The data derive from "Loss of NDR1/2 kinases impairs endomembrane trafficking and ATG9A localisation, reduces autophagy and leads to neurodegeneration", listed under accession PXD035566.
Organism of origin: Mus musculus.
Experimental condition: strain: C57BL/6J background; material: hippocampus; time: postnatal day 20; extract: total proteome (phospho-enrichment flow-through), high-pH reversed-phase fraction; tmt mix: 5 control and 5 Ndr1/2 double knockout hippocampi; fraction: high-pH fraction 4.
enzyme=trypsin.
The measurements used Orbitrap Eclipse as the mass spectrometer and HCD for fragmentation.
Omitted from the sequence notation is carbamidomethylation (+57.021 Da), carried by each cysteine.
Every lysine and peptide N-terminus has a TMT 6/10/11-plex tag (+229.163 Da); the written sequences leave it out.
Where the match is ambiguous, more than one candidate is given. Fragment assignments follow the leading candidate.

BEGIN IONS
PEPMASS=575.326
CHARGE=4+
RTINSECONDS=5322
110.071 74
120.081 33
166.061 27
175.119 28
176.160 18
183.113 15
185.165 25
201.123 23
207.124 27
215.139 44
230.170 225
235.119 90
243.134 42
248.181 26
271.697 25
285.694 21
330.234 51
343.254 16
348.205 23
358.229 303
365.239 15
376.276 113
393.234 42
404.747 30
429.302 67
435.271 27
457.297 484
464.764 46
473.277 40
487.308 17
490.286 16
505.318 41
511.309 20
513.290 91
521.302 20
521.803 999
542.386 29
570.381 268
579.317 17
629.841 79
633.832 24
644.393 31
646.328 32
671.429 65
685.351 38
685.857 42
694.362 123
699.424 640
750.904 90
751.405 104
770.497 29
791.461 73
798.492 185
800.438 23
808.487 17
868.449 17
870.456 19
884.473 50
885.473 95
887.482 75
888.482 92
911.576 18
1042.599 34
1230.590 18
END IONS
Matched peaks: 110.07 = imm H, 120.08 = imm F, 207.12 = PH-CO internal, 215.14 = IE-CO internal, 230.17 = intact tag, 235.12 = PH internal, 243.13 = IE internal, 330.23 = a1, 348.21 = y6 3+, 358.23 = b1, 376.28 = y1, 404.75 = y4 2+, 429.30 = a2, 457.30 = b2, 464.76 = y5-NH3 2+, 473.28 = y5 2+, 487.31 = y2-H2O, 505.32 = y2, 513.29 = y6-NH3 2+, 521.80 = y6 2+, 542.39 = a3, 570.38 = b3, 579.32 = y7 2+, 629.84 = y8 2+, 644.39 = y3-NH3, 671.43 = a4, 685.35 = y9-H2O 2+, 685.86 = y9-H2O 2+ M+1, 694.36 = y9 2+, 699.42 = b4, 750.90 = y10 2+, 751.41 = y10 2+ M+1, 770.50 = a5, 791.46 = y4-NH3, 798.49 = b5, 800.44 = y11 2+, 808.49 = y4, 888.48 = b13-H2O 2+, 911.58 = b6, 1042.60 = y6
Possible sequences:
1. QVIEVLETDPHFREK | confident
Elemental formula: C98[13C]8H170N24[15N]2O30; Matched intensity: 87%; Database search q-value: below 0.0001; Protein's organism: Mus musculus; Precursor neutral mass: 2297.275 Da; Order not shown by the fragments: F12-R13